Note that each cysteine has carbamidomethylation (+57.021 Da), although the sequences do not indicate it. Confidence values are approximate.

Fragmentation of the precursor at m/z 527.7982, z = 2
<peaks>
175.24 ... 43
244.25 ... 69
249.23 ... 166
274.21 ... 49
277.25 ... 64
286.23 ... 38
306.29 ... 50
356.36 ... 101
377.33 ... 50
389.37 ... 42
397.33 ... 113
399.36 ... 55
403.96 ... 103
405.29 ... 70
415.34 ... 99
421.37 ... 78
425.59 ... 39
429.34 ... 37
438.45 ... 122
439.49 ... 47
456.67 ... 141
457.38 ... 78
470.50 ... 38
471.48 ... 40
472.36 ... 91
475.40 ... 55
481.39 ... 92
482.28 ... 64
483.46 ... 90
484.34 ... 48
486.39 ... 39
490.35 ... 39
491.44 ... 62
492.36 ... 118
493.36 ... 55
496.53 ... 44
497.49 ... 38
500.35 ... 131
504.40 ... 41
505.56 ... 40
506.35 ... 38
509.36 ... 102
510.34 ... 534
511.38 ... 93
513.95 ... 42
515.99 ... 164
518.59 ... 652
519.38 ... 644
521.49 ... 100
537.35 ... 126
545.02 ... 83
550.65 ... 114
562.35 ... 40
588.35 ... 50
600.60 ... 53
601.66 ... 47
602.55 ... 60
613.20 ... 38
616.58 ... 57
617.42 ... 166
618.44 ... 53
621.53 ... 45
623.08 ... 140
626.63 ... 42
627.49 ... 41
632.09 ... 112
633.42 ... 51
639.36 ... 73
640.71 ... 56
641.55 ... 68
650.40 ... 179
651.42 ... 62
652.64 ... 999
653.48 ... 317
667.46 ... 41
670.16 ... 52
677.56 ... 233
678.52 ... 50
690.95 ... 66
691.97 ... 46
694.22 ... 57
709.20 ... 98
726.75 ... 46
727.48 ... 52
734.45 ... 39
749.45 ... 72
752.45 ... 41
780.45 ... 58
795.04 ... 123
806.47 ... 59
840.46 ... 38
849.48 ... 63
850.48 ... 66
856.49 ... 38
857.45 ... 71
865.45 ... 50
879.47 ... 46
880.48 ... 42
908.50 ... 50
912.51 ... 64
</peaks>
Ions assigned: 306.29 b3, 405.29 b4, 492.36 y8²⁺, 500.35 b5-H2O, 518.59 precursor-H2O²⁺, 537.35 y4, 617.42 b6, 618.44 b6 isotope, 633.42 y5-NH3, 650.40 y5, 651.42 y5 isotope, 749.45 y6, 780.45 b7, 908.50 b8, 912.51 y7
Best candidate: AAYVLVYQK (confident)
PTMs: none
Calculated monoisotopic mass: 1053.5859 Da
Mass error: -3.8 ppm
Intensity explained: 19%
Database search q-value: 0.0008

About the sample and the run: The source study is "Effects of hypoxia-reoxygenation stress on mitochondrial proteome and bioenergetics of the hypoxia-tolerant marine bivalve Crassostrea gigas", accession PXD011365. Material from Magallana gigas was analysed. The sample: material: gill mitochondria; extract: phosphoprotein-enriched mitochondrial proteins. Digestion was done with trypsin. Fragment m/z values are accurate only to about 0.5.